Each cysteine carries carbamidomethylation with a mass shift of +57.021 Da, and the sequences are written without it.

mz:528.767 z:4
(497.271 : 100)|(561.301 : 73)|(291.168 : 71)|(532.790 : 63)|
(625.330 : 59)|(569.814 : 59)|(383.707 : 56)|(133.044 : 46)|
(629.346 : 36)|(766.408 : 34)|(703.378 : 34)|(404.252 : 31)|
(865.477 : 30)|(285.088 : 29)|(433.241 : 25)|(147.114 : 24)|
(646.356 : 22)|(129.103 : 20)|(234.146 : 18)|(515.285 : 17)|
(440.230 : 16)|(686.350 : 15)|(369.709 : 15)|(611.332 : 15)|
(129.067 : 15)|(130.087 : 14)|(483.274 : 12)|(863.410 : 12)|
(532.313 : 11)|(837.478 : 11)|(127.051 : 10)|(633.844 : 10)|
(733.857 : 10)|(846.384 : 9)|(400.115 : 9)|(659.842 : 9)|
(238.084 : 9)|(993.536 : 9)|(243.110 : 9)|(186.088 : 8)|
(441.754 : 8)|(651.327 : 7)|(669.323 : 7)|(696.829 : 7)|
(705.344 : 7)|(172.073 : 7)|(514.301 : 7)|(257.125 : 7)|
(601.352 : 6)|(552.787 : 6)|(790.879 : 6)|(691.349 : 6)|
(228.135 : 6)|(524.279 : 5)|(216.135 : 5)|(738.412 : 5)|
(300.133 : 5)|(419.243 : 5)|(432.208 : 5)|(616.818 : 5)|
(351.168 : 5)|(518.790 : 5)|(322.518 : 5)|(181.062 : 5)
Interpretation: MREIVHVQAGQCGNQIGSK [confident]
Explained intensity: 81% | Bond coverage: 14 of 18 | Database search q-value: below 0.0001 | Source protein: Tubulin beta chain (LOC113508948, A0A7E5X5Y1) | Protein positions: 1-19 | Protein's organism: Trichoplusia ni | Observed mass: 2111.039 Da
Labelled peaks: [(147.11, "y1"), (234.15, "y2"), (291.17, "y3"), (404.25, "y4"), (532.31, "y5"), (646.36, "y6"), (703.38, "y7"), (863.41, "y8"), (432.21, "y8^2+"), (629.35, "b5"), (766.41, "b6"), (383.71, "b6^2+"), (865.48, "b7"), (433.24, "b7^2+"), (993.54, "b8"), (497.27, "b8^2+"), (532.79, "b9^2+"), (561.30, "b10^2+"), (625.33, "b11^2+"), (705.34, "b12^2+"), (733.86, "b13^2+"), (790.88, "b14^2+"), (129.10, "y1-H2O"), (130.09, "y1-NH3"), (216.14, "y2-H2O"), (514.30, "y5-H2O"), (515.29, "y5-NH3"), (686.35, "y7-NH3"), (846.38, "y8-NH3"), (611.33, "b5-H2O"), (524.28, "b9-NH3^2+"), (552.79, "b10-NH3^2+"), (616.82, "b11-NH3^2+"), (696.83, "b12-NH3^2+"), (601.35, "a5"), (738.41, "a6"), (837.48, "a7"), (129.07, "AG internal"), (172.07, "GN internal"), (186.09, "GQ internal"), (228.14, "VQ internal"), (243.11, "NQ internal"), (257.13, "QAG internal"), (300.13, "GNQ internal"), (133.04, "C(cam) immonium")]

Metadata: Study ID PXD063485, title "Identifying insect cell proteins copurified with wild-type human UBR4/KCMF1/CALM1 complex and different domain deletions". The sample is from Trichoplusia ni. Conditions of this sample: strain: High Five cells; material: purified recombinant human UBR4/KCMF1/CALM1 complex with copurified insect proteins; extract: HisTrap affinity and size-exclusion purification. Proteolytic enzyme: trypsin. Fragment spectra were generated by HCD and measured on Orbitrap Exploris 480.